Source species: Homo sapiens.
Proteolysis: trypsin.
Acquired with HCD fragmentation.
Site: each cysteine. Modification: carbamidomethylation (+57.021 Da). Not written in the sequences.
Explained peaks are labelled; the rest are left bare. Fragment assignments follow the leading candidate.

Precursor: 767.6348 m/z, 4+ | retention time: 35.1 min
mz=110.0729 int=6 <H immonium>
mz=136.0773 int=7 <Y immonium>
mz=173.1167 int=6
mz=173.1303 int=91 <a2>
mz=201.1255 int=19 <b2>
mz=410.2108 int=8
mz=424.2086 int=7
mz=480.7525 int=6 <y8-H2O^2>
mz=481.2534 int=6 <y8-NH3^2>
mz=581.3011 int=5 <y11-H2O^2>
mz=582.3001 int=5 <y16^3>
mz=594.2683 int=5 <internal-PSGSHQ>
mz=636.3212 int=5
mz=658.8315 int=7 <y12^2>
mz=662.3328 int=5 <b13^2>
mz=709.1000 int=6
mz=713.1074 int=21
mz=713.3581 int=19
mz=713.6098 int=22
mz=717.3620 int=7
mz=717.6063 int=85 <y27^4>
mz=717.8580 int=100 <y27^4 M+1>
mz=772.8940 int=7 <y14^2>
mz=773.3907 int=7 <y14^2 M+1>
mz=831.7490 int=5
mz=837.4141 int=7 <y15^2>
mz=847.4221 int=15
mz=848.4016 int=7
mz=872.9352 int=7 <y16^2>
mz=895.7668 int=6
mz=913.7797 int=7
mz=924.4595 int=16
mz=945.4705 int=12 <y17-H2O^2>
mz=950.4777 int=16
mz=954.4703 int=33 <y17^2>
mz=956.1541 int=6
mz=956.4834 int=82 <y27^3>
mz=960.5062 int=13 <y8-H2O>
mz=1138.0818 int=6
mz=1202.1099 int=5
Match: SLPSGSHQGPVIYAQ[Deamidated]LDHSGGHHSDKINK
Match confidence: toss-up, 55%
Other possibilities: something else - toss-up, 45%
Precursor neutral mass: 3066.510 Da